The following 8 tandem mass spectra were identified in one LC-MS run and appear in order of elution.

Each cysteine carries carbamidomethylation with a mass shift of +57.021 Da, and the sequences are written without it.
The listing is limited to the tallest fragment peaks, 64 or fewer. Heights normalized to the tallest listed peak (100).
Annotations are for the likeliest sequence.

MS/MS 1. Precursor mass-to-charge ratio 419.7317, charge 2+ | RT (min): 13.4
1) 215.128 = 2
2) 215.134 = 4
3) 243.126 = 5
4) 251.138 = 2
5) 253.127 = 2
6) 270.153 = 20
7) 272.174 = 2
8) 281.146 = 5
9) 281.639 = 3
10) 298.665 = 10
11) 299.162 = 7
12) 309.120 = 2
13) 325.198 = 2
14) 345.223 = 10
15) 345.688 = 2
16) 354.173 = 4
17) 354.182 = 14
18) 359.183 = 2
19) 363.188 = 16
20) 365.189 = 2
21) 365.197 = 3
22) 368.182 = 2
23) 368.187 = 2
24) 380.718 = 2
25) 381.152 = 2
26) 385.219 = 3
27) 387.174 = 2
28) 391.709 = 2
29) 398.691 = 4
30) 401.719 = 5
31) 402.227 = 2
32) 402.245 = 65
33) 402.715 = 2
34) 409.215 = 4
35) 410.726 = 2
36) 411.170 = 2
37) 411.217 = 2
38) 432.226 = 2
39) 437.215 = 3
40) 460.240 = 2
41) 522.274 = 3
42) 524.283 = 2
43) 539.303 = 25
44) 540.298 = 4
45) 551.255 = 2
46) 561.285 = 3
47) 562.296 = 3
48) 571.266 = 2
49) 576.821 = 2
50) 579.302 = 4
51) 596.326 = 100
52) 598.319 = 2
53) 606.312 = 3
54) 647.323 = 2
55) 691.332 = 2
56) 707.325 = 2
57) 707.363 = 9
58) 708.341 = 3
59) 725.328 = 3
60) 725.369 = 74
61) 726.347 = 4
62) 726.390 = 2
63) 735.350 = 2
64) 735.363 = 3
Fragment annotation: 270.153 y(5)++, 298.665 y(6)++, 345.223 y(3), 354.182 y(7)-H2O++, 363.188 y(7)++, 381.152 int EGHG, 385.219 y(4)-NH3, 402.245 y(4), 410.726 precursor-H2O++, 411.217 precursor-NH3++, 437.215 b(4), 522.274 y(5)-NH3, 539.303 y(5), 551.255 b(6), 579.302 y(6)-NH3, 596.326 y(6), 707.363 y(7)-H2O, 708.341 y(7)-NH3, 725.369 y(7)
Proposed sequence: LEGHGGLR (0.99)
PTMs: none
Molecular formula: C35H59N13O11
Precursor neutral mass: 837.449 Da

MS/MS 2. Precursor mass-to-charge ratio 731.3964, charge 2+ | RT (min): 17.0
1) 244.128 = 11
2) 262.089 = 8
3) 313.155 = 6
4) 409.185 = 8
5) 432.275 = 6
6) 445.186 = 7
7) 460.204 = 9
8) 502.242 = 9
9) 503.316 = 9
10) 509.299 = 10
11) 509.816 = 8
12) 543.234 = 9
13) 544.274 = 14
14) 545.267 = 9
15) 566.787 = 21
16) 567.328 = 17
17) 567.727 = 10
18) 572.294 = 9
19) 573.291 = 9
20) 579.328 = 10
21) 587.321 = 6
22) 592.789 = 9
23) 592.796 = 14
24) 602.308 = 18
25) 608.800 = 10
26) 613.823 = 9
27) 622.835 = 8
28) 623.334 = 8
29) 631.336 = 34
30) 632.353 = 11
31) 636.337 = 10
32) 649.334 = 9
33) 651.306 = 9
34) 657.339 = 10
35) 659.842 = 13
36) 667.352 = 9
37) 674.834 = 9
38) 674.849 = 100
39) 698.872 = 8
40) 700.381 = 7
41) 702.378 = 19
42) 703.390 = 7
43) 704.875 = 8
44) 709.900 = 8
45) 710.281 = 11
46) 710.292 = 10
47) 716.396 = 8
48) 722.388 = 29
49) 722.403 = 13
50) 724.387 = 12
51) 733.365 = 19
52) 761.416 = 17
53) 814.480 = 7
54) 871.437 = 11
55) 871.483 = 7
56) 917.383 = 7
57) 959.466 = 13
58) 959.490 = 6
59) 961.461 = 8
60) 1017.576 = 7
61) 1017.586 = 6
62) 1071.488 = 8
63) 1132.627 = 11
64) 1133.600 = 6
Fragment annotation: 244.128 int ATA, 432.275 y(4), 445.186 b(4), 460.204 int SEDK, 503.316 y(5), 509.299 y(9)++, 573.291 b(5), 592.796 b(11)-H2O++, 631.336 y(11)++, 632.353 y(6), 649.334 b(12)-H2O++, 674.849 y(12)++, 722.388 precursor-H2O++, 761.416 y(7), 871.483 y(8)-H2O, 959.466 b(8), 1017.586 y(9), 1132.627 y(10)
Proposed sequence: LSEDKKEEATALK (0.99)
PTMs: none
Molecular formula: C62H108N16O24
Precursor neutral mass: 1460.778 Da

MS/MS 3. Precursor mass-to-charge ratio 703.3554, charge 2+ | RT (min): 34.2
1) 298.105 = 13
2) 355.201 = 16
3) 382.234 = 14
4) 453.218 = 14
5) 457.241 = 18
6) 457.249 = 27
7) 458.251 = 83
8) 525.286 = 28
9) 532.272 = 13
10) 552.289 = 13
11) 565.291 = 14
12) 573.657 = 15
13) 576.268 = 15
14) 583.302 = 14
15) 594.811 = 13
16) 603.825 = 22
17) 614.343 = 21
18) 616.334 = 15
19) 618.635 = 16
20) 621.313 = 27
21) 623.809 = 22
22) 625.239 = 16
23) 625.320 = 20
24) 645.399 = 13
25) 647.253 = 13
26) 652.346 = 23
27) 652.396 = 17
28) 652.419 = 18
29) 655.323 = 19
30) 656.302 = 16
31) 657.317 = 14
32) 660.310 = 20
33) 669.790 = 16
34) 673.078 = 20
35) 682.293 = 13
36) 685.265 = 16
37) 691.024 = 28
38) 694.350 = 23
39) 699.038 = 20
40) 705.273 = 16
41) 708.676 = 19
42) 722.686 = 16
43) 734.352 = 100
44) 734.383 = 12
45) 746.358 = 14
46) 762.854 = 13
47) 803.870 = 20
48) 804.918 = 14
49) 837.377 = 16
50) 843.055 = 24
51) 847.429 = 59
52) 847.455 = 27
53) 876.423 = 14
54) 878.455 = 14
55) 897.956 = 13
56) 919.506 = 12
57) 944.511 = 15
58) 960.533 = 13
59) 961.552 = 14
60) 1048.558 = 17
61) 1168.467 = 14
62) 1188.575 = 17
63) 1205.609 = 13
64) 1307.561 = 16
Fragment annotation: 457.249 y(4), 594.811 y(11)-NH3++, 694.350 precursor-H2O++, 734.352 y(6), 847.455 y(7), 960.533 y(8), 1188.575 y(11)-NH3, 1205.609 y(11)
Proposed sequence: AETGSLINYPNAR (0.90)
PTMs: none
Molecular formula: C60H96N18O21
Precursor neutral mass: 1404.696 Da

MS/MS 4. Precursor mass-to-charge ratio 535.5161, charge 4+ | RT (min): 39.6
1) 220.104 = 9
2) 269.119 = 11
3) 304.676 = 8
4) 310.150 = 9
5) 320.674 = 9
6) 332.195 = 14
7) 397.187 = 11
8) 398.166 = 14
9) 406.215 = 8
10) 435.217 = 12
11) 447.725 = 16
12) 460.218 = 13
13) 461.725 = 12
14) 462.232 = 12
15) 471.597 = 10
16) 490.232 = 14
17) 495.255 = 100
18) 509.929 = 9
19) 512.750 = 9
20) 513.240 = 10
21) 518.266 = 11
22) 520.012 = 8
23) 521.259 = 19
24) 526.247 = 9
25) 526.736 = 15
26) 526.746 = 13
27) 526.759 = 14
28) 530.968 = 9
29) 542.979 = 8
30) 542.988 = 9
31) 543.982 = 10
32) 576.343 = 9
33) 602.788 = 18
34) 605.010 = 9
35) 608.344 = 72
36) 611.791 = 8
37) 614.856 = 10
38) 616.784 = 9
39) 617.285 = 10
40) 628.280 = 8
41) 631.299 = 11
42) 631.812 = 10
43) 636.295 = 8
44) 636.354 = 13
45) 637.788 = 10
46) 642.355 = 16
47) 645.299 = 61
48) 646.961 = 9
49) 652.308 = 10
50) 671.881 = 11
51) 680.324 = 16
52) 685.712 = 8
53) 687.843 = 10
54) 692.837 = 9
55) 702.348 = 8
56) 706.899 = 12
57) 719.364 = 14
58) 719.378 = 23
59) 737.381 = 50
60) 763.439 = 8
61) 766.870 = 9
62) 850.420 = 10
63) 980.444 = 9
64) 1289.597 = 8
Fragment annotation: 304.676 y(5)++, 310.150 b(3), 332.195 y(3), 397.187 b(4), 398.166 int PGNE, 461.725 b(9)++, 495.255 y(4), 526.247 b(10)-H2O++, 526.746 b(10)-NH3++, 608.344 y(5), 616.784 b(11)++, 617.285 b(11)++ isotope, 636.295 b(12)-H2O++, 645.299 b(12)++, 692.837 b(13)-H2O++, 719.378 y(6)-H2O, 737.381 y(6), 1289.597 b(12)
Proposed sequence: TAHSKPGNEFYGLEIYQGK (0.99)
PTMs: none
Molecular formula: C97H143N25O30
Precursor neutral mass: 2138.035 Da

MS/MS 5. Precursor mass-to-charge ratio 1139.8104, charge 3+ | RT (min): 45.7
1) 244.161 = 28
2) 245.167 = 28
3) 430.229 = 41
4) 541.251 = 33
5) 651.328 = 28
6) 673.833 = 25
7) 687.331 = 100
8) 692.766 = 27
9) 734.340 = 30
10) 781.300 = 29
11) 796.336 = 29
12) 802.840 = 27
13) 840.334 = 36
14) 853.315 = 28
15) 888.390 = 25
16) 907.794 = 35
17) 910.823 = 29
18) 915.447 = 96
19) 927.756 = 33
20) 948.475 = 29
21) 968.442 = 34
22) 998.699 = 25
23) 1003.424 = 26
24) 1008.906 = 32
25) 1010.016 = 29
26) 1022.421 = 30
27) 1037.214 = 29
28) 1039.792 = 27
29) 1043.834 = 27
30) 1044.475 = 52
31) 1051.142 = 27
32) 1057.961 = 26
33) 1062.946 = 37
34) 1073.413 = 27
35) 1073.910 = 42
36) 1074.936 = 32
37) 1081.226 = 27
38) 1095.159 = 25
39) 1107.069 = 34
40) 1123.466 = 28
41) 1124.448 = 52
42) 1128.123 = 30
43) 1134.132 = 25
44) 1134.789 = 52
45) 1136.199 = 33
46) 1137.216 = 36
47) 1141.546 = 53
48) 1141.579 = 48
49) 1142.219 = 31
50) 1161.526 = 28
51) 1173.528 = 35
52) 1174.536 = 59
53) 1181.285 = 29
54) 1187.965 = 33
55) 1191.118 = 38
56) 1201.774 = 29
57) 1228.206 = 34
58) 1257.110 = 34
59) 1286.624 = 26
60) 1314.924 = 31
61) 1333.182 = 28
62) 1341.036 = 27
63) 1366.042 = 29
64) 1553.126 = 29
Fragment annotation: 244.161 y(2), 430.229 y(4), 541.251 y(5)-H2O, 687.331 y(6), 915.447 y(8), 1008.906 b(19)++, 1044.475 y(9), 1073.413 b(20)++, 1073.910 b(20)++ isotope, 1134.132 precursor-NH3+++, 1173.528 y(10), 1366.042 b(25)++
Proposed sequence: KTSSDDNSTTDDDVMTTSDEVEEEVQEDAPK (0.90)
PTMs: none
Molecular formula: C134H213N35O67S
Precursor neutral mass: 3416.409 Da

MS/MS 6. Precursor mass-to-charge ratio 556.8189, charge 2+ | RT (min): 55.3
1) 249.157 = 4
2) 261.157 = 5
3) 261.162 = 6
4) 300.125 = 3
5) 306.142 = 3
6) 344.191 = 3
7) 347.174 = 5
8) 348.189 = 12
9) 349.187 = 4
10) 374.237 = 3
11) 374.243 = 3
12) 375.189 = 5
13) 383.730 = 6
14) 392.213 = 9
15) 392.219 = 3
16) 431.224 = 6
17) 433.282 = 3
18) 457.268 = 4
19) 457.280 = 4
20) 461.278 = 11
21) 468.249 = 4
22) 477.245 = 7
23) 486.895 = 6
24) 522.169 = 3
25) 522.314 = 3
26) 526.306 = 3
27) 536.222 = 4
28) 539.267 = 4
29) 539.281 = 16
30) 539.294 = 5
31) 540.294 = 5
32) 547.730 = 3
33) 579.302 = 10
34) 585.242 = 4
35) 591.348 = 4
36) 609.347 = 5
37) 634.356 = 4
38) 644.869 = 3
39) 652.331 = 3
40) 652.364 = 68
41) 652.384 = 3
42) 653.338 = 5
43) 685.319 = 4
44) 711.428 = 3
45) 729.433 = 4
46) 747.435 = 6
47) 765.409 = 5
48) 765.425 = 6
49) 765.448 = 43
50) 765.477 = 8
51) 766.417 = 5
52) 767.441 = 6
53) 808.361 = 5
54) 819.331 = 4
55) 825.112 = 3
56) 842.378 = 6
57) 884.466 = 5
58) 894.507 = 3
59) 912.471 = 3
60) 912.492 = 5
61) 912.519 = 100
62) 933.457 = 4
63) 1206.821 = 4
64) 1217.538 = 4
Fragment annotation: 261.162 int FL, 348.189 b(3), 374.243 int FLI, 375.189 y(4)-NH3, 392.213 y(4), 433.282 a(4), 461.278 b(4), 539.281 y(5), 634.356 y(6)-H2O, 652.364 y(6), 747.435 y(7)-H2O, 765.448 y(7), 894.507 y(8)-H2O, 912.519 y(8)
Proposed sequence: TVFLIFSTGK (0.99)
PTMs: none
Molecular formula: C54H85N11O14
Precursor neutral mass: 1111.623 Da

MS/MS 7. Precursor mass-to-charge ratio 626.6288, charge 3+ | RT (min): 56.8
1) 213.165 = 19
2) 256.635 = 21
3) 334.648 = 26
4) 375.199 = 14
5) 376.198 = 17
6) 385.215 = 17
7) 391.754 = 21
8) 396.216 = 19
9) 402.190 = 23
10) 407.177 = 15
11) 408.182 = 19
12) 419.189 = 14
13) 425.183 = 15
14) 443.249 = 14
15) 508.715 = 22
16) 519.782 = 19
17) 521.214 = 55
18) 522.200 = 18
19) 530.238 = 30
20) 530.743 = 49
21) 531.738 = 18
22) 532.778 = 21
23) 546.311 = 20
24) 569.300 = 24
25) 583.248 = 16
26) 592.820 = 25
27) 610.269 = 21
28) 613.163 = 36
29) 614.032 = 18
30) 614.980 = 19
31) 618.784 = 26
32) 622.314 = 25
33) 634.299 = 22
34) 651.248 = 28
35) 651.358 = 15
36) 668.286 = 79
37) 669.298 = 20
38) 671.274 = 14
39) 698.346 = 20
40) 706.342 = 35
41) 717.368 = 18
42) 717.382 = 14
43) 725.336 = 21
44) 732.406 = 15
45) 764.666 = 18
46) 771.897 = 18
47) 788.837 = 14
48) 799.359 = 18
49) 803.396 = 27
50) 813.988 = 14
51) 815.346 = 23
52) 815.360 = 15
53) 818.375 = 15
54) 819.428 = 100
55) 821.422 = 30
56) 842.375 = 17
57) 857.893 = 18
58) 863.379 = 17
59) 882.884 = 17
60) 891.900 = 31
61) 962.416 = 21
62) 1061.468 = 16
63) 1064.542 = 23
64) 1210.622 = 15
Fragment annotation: 334.648 y(5)++, 408.182 y(6)++, 521.214 y(4), 530.238 y(8)++, 651.248 y(5)-NH3, 668.286 y(5), 706.342 b(6), 725.336 int PFFFDA, 815.346 y(6), 819.428 b(7), 962.416 y(7), 1210.622 b(10)
Proposed sequence: VADKYEIPFFFDACR (0.90)
PTMs: only the fixed ones
Molecular formula: C88H124N20O24S
Precursor neutral mass: 1876.865 Da

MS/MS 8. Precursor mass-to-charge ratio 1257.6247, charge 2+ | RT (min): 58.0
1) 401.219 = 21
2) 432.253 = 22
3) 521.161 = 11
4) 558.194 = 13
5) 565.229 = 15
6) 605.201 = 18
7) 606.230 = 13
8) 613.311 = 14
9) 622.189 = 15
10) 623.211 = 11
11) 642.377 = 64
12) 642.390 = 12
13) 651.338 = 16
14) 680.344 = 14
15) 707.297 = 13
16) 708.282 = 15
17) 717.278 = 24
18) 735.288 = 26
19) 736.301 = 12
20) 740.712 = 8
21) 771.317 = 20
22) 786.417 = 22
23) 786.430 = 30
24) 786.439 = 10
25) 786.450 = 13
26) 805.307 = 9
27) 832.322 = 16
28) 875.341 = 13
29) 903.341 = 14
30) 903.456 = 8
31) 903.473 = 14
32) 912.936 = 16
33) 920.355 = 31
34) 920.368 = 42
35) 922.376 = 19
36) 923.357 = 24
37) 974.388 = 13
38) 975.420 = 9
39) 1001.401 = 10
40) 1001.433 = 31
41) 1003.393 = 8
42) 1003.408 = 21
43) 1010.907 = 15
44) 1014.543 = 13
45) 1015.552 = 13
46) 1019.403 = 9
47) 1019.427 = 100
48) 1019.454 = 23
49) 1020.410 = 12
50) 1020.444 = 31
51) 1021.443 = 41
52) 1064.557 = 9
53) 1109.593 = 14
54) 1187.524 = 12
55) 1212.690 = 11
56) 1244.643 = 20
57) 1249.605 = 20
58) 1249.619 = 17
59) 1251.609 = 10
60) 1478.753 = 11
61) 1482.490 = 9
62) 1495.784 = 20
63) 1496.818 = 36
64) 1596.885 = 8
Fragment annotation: 432.253 y(4), 521.161 b(4), 642.377 y(6), 707.297 a(6), 717.278 b(6)-H2O, 735.288 b(6), 786.439 y(8), 903.341 b(8)-NH3, 920.368 b(8), 1001.433 b(9)-H2O, 1014.543 y(10), 1015.552 y(10) isotope, 1019.427 b(9), 1187.524 b(11), 1212.690 y(12), 1478.753 y(15)-NH3, 1495.784 y(15)
Proposed sequence: DM(+15.99)EETINAVPADVVIDGSPIDLGK (0.90)
PTMs: oxidation on M2
Molecular formula: C107H176N26O41S
Precursor neutral mass: 2513.235 Da

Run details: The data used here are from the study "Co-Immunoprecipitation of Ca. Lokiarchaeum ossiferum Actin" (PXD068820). The sample was taken from Candidatus Lokiarchaeum ossiferum. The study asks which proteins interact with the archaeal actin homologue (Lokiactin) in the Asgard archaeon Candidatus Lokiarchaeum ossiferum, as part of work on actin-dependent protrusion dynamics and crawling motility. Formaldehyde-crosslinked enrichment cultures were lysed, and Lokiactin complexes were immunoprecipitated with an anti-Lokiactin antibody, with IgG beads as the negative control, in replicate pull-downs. The sample: material: formaldehyde-crosslinked cell lysate; treatment: IgG beads (control); extract: immunoprecipitation, on-bead digest. Digested with trypsin. Mass spectrometer used: timsTOF HT.